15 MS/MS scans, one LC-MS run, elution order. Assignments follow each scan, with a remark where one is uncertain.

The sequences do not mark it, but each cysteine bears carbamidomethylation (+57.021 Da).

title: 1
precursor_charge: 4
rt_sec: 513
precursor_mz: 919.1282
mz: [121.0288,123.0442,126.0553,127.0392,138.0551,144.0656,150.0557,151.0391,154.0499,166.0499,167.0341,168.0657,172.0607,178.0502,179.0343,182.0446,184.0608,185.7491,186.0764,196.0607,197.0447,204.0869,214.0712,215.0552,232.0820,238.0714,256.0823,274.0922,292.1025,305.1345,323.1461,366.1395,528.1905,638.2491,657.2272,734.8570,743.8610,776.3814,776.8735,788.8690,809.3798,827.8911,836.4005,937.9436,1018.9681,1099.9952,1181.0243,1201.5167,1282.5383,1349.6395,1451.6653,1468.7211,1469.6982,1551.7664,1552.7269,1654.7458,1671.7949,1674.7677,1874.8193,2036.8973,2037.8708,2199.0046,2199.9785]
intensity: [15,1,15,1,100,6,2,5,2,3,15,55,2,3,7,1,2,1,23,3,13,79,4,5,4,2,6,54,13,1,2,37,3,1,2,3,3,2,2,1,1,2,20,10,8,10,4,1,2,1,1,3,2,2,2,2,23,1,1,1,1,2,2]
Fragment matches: no ion series assigned
Leading candidate: not identified
Neutral mass: 3672.484 Da

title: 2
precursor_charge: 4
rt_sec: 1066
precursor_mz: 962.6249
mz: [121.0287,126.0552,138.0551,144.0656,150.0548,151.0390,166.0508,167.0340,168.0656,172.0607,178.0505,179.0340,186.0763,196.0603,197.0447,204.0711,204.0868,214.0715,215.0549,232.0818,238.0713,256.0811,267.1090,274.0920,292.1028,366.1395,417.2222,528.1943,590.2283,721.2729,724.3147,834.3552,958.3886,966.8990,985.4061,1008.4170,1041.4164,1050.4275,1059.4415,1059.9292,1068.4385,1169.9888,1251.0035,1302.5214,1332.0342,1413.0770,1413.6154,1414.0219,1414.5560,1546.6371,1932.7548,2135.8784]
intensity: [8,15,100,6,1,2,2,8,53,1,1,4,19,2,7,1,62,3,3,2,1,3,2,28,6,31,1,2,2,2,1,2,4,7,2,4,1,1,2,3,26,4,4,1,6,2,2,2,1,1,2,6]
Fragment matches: y(4) = 417.2222 | y(6) +CF = 724.3147 | y(8) +CT = 985.4061 | b(2) +HE = 267.1090 | b(5) +EGH = 590.2283 | b(6) +M = 721.2729 | b(7) +L = 834.3552 | oxonium HexNAc fragment = 138.0551 | oxonium HexNAc fragment = 144.0656 | oxonium HexNAc-2H2O = 168.0656 | oxonium HexNAc-H2O = 186.0763 | oxonium HexNAc = 204.0868 | oxonium NeuAc-H2O = 274.0920 | oxonium NeuAc = 292.1028 | oxonium HexHexNAc = 366.1395 | oxonium Hex2HexNAc = 528.1943 | Y0^2 = 966.8990 | Y1^2 = 1068.4385 | Y2^2 = 1169.9888 | Y3^2 = 1251.0035 | Y4^2 = 1332.0342 | Y5^2 = 1413.0770 | Y0 = 1932.7548 | Y1 = 2135.8784
Leading candidate: HEEGHMLN[Glycan:HexNAc4Hex5NeuAc1]CTCFGQGR selected as M+1
Confidence: 90%
Modified residues: an N-glycan of composition HexNAc4Hex5NeuAc1 on N8
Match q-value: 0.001
Protein's organism: Homo sapiens
Neutral mass: 3846.470 Da (M+1 peak)

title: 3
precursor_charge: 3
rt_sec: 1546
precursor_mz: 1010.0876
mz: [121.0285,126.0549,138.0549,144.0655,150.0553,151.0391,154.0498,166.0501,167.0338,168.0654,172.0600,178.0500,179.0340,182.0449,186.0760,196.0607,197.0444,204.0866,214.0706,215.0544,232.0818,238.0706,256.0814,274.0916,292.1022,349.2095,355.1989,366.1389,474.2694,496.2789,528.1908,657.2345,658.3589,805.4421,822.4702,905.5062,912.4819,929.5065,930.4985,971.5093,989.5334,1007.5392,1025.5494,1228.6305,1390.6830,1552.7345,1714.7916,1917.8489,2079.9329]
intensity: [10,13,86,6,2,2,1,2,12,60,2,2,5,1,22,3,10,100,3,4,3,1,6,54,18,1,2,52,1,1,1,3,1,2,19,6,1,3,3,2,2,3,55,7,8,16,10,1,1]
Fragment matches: y(3) +TTK = 349.2095 | y(4) +F = 496.2789 | b(4) = 474.2694 | b(6)-H2O = 658.3589 | oxonium HexNAc fragment = 138.0549 | oxonium HexNAc fragment = 144.0655 | oxonium HexNAc-2H2O = 168.0654 | oxonium HexNAc-H2O = 186.0760 | oxonium HexNAc = 204.0866 | oxonium NeuAc-H2O = 274.0916 | oxonium NeuAc = 292.1022 | oxonium HexHexNAc = 366.1389 | oxonium Hex2HexNAc = 528.1908 | oxonium HexHexNAcNeuAc = 657.2345 | Y0 = 822.4702 | Y1 = 1025.5494 | Y2 = 1228.6305 | Y3 = 1390.6830 | Y4 = 1552.7345 | Y5 = 1714.7916
Leading candidate: VLN[Glycan:HexNAc4Hex5NeuAc2]FTTK selected as M+1
Confidence: 90%
Modified residues: an N-glycan of composition HexNAc4Hex5NeuAc2 on N3
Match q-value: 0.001
Protein's organism: Homo sapiens
Neutral mass: 3027.241 Da (M+1 peak)

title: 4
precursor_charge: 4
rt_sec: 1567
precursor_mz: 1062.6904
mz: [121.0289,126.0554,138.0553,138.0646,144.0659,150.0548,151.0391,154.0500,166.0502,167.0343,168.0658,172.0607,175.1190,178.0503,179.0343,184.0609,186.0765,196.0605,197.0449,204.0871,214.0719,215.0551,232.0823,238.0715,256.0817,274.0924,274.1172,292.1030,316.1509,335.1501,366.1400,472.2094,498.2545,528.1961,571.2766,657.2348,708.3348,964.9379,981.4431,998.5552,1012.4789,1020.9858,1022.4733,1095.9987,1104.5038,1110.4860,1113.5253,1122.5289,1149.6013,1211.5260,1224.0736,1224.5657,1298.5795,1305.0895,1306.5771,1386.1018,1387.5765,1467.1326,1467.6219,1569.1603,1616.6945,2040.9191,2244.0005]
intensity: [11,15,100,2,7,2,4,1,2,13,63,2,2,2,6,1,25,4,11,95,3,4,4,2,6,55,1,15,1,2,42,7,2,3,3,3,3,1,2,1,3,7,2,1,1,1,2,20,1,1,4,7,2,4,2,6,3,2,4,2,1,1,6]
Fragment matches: y(1) +R = 175.1190 | y(2) +C = 335.1501 | y(3) +H = 472.2094 | y(4) +V = 571.2766 | y(5) +H = 708.3348 | y(7) +CL = 981.4431 | y(8) +E = 1110.4860 | y(9) +T = 1211.5260 | y(10) +S = 1298.5795 | b(3) +LSD = 316.1509 | b(5)-H2O = 498.2545 | oxonium HexNAc fragment = 138.0553 | oxonium HexNAc fragment = 144.0659 | oxonium HexNAc-2H2O = 168.0658 | oxonium HexNAc-H2O = 186.0765 | oxonium HexNAc = 204.0871 | oxonium NeuAc-H2O = 274.0924 | oxonium NeuAc = 292.1030 | oxonium HexHexNAc = 366.1400 | oxonium Hex2HexNAc = 528.1961 | oxonium HexHexNAcNeuAc = 657.2348 | Y0^2 = 1020.9858 | Y1^2 = 1122.5289 | Y2^2 = 1224.0736 | Y3^2 = 1305.0895 | Y4^2 = 1386.1018 | Y5^2 = 1467.1326 | Y2^2 isotope = 1224.5657 | Y5^2 isotope = 1467.6219
Leading candidate: LSDLSIN[Glycan:HexNAc4Hex5NeuAc2]STECLHVHCR selected as M+2
Confidence: 90%
Modified residues: an N-glycan of composition HexNAc4Hex5NeuAc2 on N7
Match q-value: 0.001
Protein's organism: Homo sapiens
Neutral mass: 4246.732 Da (M+2 peak)

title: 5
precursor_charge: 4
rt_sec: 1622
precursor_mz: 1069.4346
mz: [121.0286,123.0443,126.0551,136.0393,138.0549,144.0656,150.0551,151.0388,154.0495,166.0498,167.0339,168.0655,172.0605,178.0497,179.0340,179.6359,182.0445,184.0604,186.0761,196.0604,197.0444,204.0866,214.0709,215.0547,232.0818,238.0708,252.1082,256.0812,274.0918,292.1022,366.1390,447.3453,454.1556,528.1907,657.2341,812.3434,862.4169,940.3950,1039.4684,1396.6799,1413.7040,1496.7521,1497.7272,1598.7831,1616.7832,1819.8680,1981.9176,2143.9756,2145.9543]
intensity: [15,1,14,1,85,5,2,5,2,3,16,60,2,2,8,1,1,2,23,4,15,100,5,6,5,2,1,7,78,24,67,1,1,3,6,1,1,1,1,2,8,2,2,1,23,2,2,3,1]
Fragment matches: no ion series assigned
Leading candidate: no reliable match
Neutral mass: 4273.709 Da

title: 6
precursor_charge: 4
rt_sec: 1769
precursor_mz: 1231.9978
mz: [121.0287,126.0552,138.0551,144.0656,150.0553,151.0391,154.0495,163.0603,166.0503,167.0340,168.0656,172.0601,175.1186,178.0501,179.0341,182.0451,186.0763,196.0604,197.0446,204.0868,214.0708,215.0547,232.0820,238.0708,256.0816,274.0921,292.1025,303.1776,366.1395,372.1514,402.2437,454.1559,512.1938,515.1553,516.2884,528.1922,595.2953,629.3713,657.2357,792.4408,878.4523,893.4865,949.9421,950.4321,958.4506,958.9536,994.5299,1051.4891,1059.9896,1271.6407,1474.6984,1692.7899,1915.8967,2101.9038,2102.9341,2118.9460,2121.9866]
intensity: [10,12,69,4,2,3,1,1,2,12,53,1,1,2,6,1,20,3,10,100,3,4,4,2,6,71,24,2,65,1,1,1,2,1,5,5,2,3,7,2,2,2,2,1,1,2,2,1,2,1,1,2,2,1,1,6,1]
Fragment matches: y(1) +R = 175.1186 | y(2) +Q = 303.1776 | y(3) +V = 402.2437 | y(4) +N = 516.2884 | y(5) +L = 629.3713 | y(6) +Y = 792.4408 | y(7) +T = 893.4865 | y(8) +T = 994.5299 | y(10) +YN = 1271.6407 | b(3) +QDQ = 372.1514 | b(4)-NH3 = 515.1553 | oxonium HexNAc fragment = 138.0551 | oxonium HexNAc fragment = 144.0656 | oxonium HexNAc-2H2O = 168.0656 | oxonium HexNAc-H2O = 186.0763 | oxonium HexNAc = 204.0868 | oxonium NeuAc-H2O = 274.0921 | oxonium NeuAc = 292.1025 | oxonium HexHexNAc = 366.1395 | oxonium HexHexNAcFuc = 512.1938 | oxonium Hex2HexNAc = 528.1922 | oxonium HexHexNAcNeuAc = 657.2357 | Y0^2 = 958.4506 | Y1^2 = 1059.9896 | Y0 = 1915.8967 | Y0^2 isotope = 958.9536
Leading candidate: QDQCIYN[Glycan:HexNAc5Hex6Fuc1NeuAc3]TTYLNVQR selected as M+2
Confidence: 90%
Modified residues: an N-glycan of composition HexNAc5Hex6Fuc1NeuAc3 on N7
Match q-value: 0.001
Protein's organism: Homo sapiens
Neutral mass: 4923.962 Da (M+2 peak)

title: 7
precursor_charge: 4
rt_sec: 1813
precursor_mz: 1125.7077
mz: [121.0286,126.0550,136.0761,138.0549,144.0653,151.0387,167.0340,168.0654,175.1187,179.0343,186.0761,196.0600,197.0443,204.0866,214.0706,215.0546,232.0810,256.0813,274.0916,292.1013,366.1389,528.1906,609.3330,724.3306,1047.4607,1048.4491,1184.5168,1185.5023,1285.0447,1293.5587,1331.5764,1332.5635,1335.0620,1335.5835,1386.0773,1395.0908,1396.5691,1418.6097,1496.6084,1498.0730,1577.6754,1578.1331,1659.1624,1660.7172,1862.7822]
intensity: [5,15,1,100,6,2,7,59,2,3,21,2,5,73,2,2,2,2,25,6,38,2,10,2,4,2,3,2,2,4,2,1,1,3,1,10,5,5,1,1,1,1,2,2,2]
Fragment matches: y(1) +R = 175.1187 | y(5) = 609.3330 | y(8) +CYD = 1047.4607 | y(9) +H = 1184.5168 | y(10) +F = 1331.5764 | y(11) +S = 1418.6097 | y(13) +EI = 1660.7172 | b(6) = 724.3306 | b(15) = 1862.7822 | oxonium HexNAc fragment = 138.0549 | oxonium HexNAc fragment = 144.0653 | oxonium HexNAc-2H2O = 168.0654 | oxonium HexNAc-H2O = 186.0761 | oxonium HexNAc = 204.0866 | oxonium NeuAc-H2O = 274.0916 | oxonium NeuAc = 292.1013 | oxonium HexHexNAc = 366.1389 | oxonium Hex2HexNAc = 528.1906 | Y0^2 = 1293.5587 | Y1^2 = 1395.0908 | Y3^2 = 1577.6754 | imm. Y = 136.0761
Leading candidate: SPYYN[Glycan:HexNAc4Hex5NeuAc1]VSDEISFHCYDGYTLR
Confidence: 90%
Modified residues: an N-glycan of composition HexNAc4Hex5NeuAc1 on N5
Mass error: +1.7 ppm
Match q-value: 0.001
Protein's organism: Homo sapiens
Neutral mass: 4498.802 Da

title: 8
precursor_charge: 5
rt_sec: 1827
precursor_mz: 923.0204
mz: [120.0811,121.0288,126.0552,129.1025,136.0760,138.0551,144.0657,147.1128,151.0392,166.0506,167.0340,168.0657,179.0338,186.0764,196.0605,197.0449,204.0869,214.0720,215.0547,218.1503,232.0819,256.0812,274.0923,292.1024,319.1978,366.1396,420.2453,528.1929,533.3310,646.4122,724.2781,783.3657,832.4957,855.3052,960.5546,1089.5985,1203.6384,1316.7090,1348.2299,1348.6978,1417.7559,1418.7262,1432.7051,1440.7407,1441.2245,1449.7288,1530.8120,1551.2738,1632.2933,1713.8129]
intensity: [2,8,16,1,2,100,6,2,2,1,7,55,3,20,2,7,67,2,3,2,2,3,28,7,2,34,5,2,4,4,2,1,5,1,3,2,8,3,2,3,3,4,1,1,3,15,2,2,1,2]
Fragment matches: y(1) +K = 147.1128 | y(2) +A = 218.1503 | y(3) +T = 319.1978 | y(4) +T = 420.2453 | y(5) +L = 533.3310 | y(6) +L = 646.4122 | y(7) +W = 832.4957 | y(8) +Q = 960.5546 | y(9) +E = 1089.5985 | y(10) +N = 1203.6384 | y(11) +I = 1316.7090 | y(1)-H2O = 129.1025 | oxonium HexNAc fragment = 138.0551 | oxonium HexNAc fragment = 144.0657 | oxonium HexNAc-2H2O = 168.0657 | oxonium HexNAc-H2O = 186.0764 | oxonium HexNAc = 204.0869 | oxonium NeuAc-H2O = 274.0923 | oxonium NeuAc = 292.1024 | oxonium HexHexNAc = 366.1396 | oxonium Hex2HexNAc = 528.1929 | Y1^2 = 1449.7288 | Y2^2 = 1551.2738 | Y3^2 = 1632.2933
Leading candidate: M[Oxidation]VSHHN[Glycan:HexNAc4Hex5NeuAc1]LTTGATLINEQWLLTTAK selected as M+2
Confidence: 90%
Modified residues: oxidation on M1 and an N-glycan of composition HexNAc4Hex5NeuAc1 on N6
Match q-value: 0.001
Neutral mass: 4610.066 Da (M+2 peak)

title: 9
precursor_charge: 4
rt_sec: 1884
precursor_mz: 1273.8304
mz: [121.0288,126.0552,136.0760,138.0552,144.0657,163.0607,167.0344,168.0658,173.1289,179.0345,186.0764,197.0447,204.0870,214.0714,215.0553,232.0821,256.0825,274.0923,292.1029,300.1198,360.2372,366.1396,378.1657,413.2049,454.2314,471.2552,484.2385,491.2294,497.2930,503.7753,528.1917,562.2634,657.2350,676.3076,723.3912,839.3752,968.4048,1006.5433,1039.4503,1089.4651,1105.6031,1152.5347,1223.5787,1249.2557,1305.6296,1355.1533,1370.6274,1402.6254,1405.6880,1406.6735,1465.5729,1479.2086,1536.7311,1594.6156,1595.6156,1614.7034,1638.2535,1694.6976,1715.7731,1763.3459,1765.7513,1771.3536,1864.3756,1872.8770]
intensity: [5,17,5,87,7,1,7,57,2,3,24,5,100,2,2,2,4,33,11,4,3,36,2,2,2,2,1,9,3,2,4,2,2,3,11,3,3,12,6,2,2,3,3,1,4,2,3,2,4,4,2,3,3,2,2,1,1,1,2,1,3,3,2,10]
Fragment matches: y(3) +GRK = 360.2372 | y(4) +H = 497.2930 | y(6) +PE = 723.3912 | y(9) +PSV = 1006.5433 | y(9)^2 = 503.7753 | y(10) +V = 1105.6031 | y(24)^2 = 1305.6296 | y(25)^2 +V = 1355.1533 | y(26)^2 +T = 1405.6880 | y(27)^2 +F = 1479.2086 | b(5) = 471.2552 | b(5)-NH3 = 454.2314 | a(2) = 173.1289 | oxonium HexNAc fragment = 138.0552 | oxonium HexNAc fragment = 144.0657 | oxonium HexNAc-2H2O = 168.0658 | oxonium HexNAc-H2O = 186.0764 | oxonium HexNAc = 204.0870 | oxonium NeuAc-H2O = 274.0923 | oxonium NeuAc = 292.1029 | oxonium HexHexNAc = 366.1396 | oxonium Hex2HexNAc = 528.1917 | oxonium HexHexNAcNeuAc = 657.2350 | Y0^2 = 1771.3536 | Y1^2 = 1872.8770 | int EVPS = 413.2049
Leading candidate: SLGNVN[Glycan:HexNAc3Hex4NeuAc1]FTVSAEALESQELCGTEVPSVPEHGRK selected as M+2
Confidence: 90%
Modified residues: an N-glycan of composition HexNAc3Hex4NeuAc1 on N6
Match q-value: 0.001
Protein's organism: Homo sapiens
Neutral mass: 5091.292 Da (M+2 peak)

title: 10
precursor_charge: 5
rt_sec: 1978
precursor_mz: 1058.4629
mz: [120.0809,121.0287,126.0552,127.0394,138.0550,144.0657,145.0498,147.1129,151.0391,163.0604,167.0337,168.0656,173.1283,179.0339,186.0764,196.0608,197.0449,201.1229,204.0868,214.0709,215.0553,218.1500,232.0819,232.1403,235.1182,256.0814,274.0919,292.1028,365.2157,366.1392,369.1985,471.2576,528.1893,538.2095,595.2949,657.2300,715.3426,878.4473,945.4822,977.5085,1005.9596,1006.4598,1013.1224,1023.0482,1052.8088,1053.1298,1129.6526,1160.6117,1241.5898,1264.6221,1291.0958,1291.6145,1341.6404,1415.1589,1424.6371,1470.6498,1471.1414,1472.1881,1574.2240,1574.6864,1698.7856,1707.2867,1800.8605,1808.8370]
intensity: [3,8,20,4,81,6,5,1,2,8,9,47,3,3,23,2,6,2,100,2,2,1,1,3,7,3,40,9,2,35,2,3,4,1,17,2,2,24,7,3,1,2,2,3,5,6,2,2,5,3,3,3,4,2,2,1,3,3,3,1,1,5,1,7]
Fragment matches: y(2) +GR = 232.1403 | y(3) +H = 369.1985 | y(5) +PE = 595.2949 | y(8) +PSV = 878.4473 | y(9) +V = 977.5085 | y(12) +GTE = 1264.6221 | y(13) +C = 1424.6371 | y(18)^2 = 1005.9596 | y(23)^2 = 1241.5898 | y(24)^2 +V = 1291.0958 | y(25)^2 +T = 1341.6404 | y(26)^2 +F = 1415.1589 | y(27)^2 +N = 1472.1881 | b(2) +SL = 201.1229 | b(5) +GNV = 471.2576 | b(7)-NH3 = 715.3426 | a(2) = 173.1283 | oxonium HexNAc fragment = 138.0550 | oxonium HexNAc fragment = 144.0657 | oxonium HexNAc-2H2O = 168.0656 | oxonium HexNAc-H2O = 186.0764 | oxonium HexNAc = 204.0868 | oxonium NeuAc-H2O = 274.0919 | oxonium NeuAc = 292.1028 | oxonium HexHexNAc = 366.1392 | oxonium Hex2HexNAc = 528.1893 | oxonium HexHexNAcNeuAc = 657.2300 | Y0^2 = 1707.2867 | Y1^2 = 1808.8370 | imm. F = 120.0809 | y(18)^2 isotope = 1006.4598
Leading candidate: SLGNVN[Glycan:HexNAc3Hex6NeuAc1]FTVSAEALESQELCGTEVPSVPEHGR selected as M+2
Confidence: 90%
Modified residues: an N-glycan of composition HexNAc3Hex6NeuAc1 on N6
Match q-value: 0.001
Protein's organism: Homo sapiens
Neutral mass: 5287.278 Da (M+2 peak)

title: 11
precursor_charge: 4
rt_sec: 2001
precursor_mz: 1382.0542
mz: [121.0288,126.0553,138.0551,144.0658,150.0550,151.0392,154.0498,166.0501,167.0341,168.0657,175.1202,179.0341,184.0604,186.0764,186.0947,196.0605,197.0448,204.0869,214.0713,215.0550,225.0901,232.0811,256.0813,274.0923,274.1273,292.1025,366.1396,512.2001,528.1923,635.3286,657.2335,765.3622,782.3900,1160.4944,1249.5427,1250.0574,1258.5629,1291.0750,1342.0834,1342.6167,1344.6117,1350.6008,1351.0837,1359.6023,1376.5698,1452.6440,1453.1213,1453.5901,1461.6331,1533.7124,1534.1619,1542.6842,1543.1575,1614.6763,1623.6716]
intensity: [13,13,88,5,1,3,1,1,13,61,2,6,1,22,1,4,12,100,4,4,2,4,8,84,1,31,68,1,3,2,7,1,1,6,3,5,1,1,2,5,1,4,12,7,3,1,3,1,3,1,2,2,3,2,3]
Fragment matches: y(1) +R = 175.1202 | y(9) = 1160.4944 | y(11) +TD = 1376.5698 | b(5) = 635.3286 | b(6) +F = 782.3900 | b(6)-NH3 = 765.3622 | oxonium HexNAc fragment = 138.0551 | oxonium HexNAc fragment = 144.0658 | oxonium HexNAc-2H2O = 168.0657 | oxonium HexNAc-H2O = 186.0764 | oxonium HexNAc = 204.0869 | oxonium HexHexNAc = 366.1396 | oxonium HexHexNAcFuc = 512.2001 | oxonium Hex2HexNAc = 528.1923 | Y1^2 = 1359.6023 | Y2+Fuc^2 = 1534.1619
Leading candidate: QQQHLFGSNVTDCSGNFCLFR, glycosylated (about 3010 Da of glycan, composition uncertain)
Confidence: 90%
Neutral mass: 5524.188 Da

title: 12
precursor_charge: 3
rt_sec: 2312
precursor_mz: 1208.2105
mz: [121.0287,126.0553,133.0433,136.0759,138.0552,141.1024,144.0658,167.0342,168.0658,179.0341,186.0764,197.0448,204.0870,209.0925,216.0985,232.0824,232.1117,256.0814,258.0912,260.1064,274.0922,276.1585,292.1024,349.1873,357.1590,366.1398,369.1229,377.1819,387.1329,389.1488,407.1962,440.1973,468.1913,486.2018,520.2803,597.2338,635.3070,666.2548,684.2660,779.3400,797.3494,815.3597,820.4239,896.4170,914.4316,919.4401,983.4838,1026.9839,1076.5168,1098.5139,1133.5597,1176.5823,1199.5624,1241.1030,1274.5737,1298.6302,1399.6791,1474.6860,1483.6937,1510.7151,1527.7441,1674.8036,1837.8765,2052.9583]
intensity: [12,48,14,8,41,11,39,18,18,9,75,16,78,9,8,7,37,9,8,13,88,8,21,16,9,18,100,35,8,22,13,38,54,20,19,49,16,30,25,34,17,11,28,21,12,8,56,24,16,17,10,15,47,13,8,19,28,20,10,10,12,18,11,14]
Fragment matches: y(2) +EK = 276.1585 | y(3) +M = 407.1962 | y(4) +L = 520.2803 | y(5) +D = 635.3070 | y(7) +GK = 820.4239 | y(8) +Y = 983.4838 | y(9) +D = 1098.5139 | y(10) +T = 1199.5624 | y(11) +V = 1298.6302 | y(12) +T = 1399.6791 | y(13) +Q = 1527.7441 | y(14) +F = 1674.8036 | y(15) +Y = 1837.8765 | y(15)^2 = 919.4401 | y(17) +SQ = 2052.9583 | y(17)^2 = 1026.9839 | y(18)^2 +V = 1076.5168 | y(20)^2 +SL = 1176.5823 | y(21)^2 +E = 1241.1030 | b(3) +EPC = 387.1329 | b(4) +V = 486.2018 | b(7) +ESL = 815.3597 | b(8) +V = 914.4316 | y(13)-NH3 = 1510.7151 | b(2)-H2O = 209.0925 | b(3)-H2O = 369.1229 | b(4)-H2O = 468.1913 | b(5)-H2O = 597.2338 | b(6)-H2O = 684.2660 | b(7)-H2O = 797.3494 | b(8)-H2O = 896.4170 | b(11)-H2O = 1274.5737 | oxonium HexNAc fragment = 138.0552 | oxonium HexNAc fragment = 144.0658 | oxonium HexNAc-2H2O = 168.0658 | oxonium HexNAc-H2O = 186.0764 | oxonium HexNAc = 204.0870 | oxonium NeuAc-H2O = 274.0922 | oxonium NeuAc = 292.1024 | oxonium HexHexNAc = 366.1398 | Y0^2 = 1483.6937 | int SQ = 216.0985 | int CV-CO = 232.1117 | int PC = 258.0912 | int CV = 260.1064 | int YGK = 349.1873 | int PCV = 357.1590 | int FQT = 377.1819 | int CVE = 389.1488 | imm. C(cam) = 133.0433 | imm. Y = 136.0759
Leading candidate: EPCVESLVSQYFQTVTDYGKDLMEK with O-linked sugar of composition HexNAc1Hex1NeuAc1 (+656.228 Da) (unlocalised)
Confidence: 90%
Neutral mass: 3621.610 Da

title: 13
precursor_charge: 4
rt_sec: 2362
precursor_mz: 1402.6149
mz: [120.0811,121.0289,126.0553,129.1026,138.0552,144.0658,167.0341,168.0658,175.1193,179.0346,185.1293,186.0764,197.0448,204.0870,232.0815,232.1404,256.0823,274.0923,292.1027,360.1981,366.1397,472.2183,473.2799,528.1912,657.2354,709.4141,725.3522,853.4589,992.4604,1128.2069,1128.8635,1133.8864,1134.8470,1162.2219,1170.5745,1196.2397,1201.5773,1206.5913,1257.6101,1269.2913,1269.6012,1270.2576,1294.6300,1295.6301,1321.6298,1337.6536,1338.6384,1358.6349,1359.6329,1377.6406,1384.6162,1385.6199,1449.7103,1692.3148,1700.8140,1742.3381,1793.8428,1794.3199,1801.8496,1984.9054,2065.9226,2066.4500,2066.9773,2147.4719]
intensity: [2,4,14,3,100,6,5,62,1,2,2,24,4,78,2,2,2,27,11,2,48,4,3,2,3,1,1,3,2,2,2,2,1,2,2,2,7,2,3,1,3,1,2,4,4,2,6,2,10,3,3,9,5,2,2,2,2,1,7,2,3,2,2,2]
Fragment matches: y(1) +R = 175.1193 | y(2) +G = 232.1404 | y(3) +Q = 360.1981 | y(4) +L = 473.2799 | y(6) +HV = 709.4141 | y(8) +GS = 853.4589 | y(18) = 2065.9226 | b(4) = 472.2183 | b(8) = 992.4604 | b(10) +TL = 1206.5913 | b(12) +KD = 1449.7103 | b(12)^2 = 725.3522 | oxonium HexNAc fragment = 138.0552 | oxonium HexNAc fragment = 144.0658 | oxonium HexNAc-2H2O = 168.0658 | oxonium HexNAc-H2O = 186.0764 | oxonium HexNAc = 204.0870 | oxonium NeuAc-H2O = 274.0923 | oxonium NeuAc = 292.1027 | oxonium HexHexNAc = 366.1397 | oxonium Hex2HexNAc = 528.1912 | oxonium HexHexNAcNeuAc = 657.2354 | Y0^3 = 1133.8864 | Y1^3 = 1201.5773 | Y2^3 = 1269.2913 | Y1^2 = 1801.8496 | imm. F = 120.0811
Leading candidate: AREDIFMETLKDIVEYYNDSNGSHVLQGR plus an N-glycan near 2206 Da; its composition is open, taking the precursor as the M+2 isotope peak
Confidence: 90%
Neutral mass: 5606.430 Da

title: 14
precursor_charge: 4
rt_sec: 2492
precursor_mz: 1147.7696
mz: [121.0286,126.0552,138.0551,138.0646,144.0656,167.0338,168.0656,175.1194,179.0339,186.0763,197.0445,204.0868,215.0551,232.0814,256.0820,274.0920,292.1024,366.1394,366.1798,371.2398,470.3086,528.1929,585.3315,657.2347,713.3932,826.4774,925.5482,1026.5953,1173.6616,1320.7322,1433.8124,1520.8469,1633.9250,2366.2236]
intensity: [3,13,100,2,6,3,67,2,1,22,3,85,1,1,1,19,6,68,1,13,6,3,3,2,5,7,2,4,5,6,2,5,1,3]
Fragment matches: no ion series assigned
Leading candidate: unassigned
Neutral mass: 4587.049 Da

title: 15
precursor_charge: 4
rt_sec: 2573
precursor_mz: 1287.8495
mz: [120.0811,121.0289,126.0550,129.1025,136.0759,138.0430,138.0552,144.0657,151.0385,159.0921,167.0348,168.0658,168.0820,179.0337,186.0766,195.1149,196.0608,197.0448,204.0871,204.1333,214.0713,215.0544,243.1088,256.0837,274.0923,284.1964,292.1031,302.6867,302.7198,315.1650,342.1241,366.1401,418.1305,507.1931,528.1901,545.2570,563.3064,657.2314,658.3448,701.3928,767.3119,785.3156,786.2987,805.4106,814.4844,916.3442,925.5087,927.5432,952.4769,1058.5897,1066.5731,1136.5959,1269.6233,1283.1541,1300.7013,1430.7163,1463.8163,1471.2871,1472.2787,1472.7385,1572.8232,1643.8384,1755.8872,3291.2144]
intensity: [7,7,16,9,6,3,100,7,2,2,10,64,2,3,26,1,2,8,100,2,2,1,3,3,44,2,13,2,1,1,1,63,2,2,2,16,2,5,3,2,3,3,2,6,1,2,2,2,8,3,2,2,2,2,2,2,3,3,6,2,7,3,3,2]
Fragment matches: y(2) +GK = 204.1333 | y(5) +PDE = 545.2570 | y(6) +L = 658.3448 | y(7) +F = 805.4106 | y(8) +F = 952.4769 | y(10) +AI = 1136.5959 | y(16) = 1755.8872 | b(6) = 701.3928 | b(7) +L = 814.4844 | b(9) +LM = 1058.5897 | y(1)-H2O = 129.1025 | y(3)-H2O = 315.1650 | oxonium HexNAc fragment = 138.0552 | oxonium HexNAc fragment = 144.0657 | oxonium HexNAc-2H2O = 168.0658 | oxonium HexNAc-H2O = 186.0766 | oxonium HexNAc = 204.0871 | oxonium NeuAc-H2O = 274.0923 | oxonium NeuAc = 292.1031 | oxonium HexHexNAc = 366.1401 | oxonium Hex2HexNAc = 528.1901 | oxonium HexHexNAcNeuAc = 657.2314 | Y0^2 = 1471.2871 | Y1^2 = 1572.8232 | int GNA = 243.1088 | imm. F = 120.0811 | imm. Y = 136.0759 | imm. W = 159.0921
Leading candidate: KLSSWVLLMKYLGN[Glycan:HexNAc4Hex5NeuAc2]ATAIFFLPDEGK selected as M+2
Confidence: 90%
Modified residues: an N-glycan of composition HexNAc4Hex5NeuAc2 on N14
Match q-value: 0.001
Protein's organism: Homo sapiens
Neutral mass: 5147.369 Da (M+2 peak)

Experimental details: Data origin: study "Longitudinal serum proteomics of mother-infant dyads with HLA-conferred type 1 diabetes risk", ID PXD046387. Source species: Homo sapiens. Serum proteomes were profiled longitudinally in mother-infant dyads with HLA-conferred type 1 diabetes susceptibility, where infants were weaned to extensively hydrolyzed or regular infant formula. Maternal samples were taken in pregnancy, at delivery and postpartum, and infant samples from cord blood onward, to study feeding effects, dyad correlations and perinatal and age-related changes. The sample: material: serum; clinical group: HLA-conferred type 1 diabetes risk. For digestion, trypsin was used. MS/MS on Q Exactive HF, fragmentation by HCD.